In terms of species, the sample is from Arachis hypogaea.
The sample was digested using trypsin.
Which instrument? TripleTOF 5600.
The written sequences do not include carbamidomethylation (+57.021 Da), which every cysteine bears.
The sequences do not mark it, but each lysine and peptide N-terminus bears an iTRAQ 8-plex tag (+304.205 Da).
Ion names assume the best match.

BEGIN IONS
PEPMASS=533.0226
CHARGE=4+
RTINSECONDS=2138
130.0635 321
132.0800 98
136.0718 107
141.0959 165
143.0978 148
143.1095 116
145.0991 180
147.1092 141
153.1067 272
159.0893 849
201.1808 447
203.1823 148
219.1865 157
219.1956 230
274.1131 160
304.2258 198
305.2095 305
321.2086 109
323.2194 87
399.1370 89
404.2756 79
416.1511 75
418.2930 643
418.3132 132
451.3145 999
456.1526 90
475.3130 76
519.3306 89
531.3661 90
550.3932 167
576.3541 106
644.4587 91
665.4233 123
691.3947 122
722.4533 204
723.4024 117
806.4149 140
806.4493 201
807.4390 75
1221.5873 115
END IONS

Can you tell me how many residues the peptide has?
13 residues long.

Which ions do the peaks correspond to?
451.3145 y1 +K, 550.3932 y2 +V, 665.4233 y3 +D, 418.2930 b1 +I, 691.3947 b4 +TGD, 806.4149 b5 +D, 1221.5873 b8 +WDN, 159.0893 immonium W

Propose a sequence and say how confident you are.
1) ITGDDWDNWGDVK	near certain

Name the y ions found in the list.
y1, y2 and y3.

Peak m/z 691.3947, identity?
For m/z 691.3947, the assignment is b4: the first 4 residues (ITGD), charge 1+.